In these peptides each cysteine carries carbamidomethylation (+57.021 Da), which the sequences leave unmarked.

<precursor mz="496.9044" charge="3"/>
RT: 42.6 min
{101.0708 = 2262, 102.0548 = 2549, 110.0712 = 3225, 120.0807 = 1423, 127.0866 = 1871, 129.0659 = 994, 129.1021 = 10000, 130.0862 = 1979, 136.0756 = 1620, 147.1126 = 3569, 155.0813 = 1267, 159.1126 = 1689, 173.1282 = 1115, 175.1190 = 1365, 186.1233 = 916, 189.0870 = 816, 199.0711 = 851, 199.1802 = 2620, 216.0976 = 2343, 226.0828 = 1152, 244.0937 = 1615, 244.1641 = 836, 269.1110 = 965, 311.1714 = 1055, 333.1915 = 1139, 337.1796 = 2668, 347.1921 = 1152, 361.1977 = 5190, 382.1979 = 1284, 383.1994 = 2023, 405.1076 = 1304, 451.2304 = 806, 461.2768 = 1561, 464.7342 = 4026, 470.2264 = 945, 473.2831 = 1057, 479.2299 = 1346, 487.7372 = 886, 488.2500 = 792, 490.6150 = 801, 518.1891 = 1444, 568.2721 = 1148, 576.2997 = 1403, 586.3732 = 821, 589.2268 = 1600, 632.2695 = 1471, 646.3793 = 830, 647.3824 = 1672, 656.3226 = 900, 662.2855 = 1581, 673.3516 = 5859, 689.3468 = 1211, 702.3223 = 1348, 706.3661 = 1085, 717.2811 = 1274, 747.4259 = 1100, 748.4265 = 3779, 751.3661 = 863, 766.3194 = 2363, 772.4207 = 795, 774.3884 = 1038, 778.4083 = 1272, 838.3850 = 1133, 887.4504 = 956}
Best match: CDELAQVPN(+0.98)EKGK
Estimated confidence: moderate, 80%
Other contenders: none found
Observed mass: 1487.691 Da
Ions assigned: 101.0708 is imm. Q, 102.0548 is imm. E, 129.1021 is y1-H2O, 130.0862 is y1-NH3, 147.1126 is y1, 186.1233 is y2-H2O, 337.1796 is y6++, 405.1076 is b3, 461.2768 is y4, 470.2264 is int(PN(+0.98)EK), 518.1891 is b4, 576.2997 is y5, 589.2268 is b5, 656.3226 is y6-NH3, 673.3516 is y6, 717.2811 is b6, 772.4207 is y7

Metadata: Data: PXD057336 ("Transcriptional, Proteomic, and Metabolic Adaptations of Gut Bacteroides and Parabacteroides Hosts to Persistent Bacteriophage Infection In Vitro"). Digestion was done with trypsin. For these measurements the instrument was Orbitrap Exploris 480 and fragmentation was done by HCD.